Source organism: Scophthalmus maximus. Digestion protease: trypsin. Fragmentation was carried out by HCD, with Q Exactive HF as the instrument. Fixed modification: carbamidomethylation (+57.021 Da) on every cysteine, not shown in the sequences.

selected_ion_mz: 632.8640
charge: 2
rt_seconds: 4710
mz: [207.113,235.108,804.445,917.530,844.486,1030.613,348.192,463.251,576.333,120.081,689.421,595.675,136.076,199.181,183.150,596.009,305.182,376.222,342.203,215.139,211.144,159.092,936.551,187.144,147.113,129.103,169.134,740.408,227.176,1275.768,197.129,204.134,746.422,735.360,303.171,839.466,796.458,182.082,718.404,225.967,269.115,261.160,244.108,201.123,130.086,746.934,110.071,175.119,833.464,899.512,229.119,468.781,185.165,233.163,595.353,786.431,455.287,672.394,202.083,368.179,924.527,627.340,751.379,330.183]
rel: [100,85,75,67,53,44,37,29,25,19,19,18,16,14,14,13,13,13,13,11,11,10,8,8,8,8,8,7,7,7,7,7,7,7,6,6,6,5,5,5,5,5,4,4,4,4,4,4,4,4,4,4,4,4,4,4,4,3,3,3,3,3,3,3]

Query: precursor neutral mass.
Using (m/z − 1.00728) × 2, the mass is 1263.713 Da.

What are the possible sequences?
* SFLLDLLSATGK (confident)

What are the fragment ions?
y1: 147.113
y2: 204.134
y3: 305.182
y4: 376.222
y5: 463.251
y6: 576.333
y7: 689.421
y8: 804.445
y9: 917.530
y10: 1030.613
b2: 235.108
b3: 348.192
y1-H2O: 129.103
y1-NH3: 130.086
y7-NH3: 672.394
y8-H2O: 786.431
y9-H2O: 899.512
b3-H2O: 330.183
a2: 207.113
LL-CO internal: 199.181
LS internal: 201.123
LL internal: 227.176
LD internal: 229.119
FL-CO internal: 233.163
FL internal: 261.160
LLD internal: 342.203
LLDL internal: 455.287
imm F: 120.081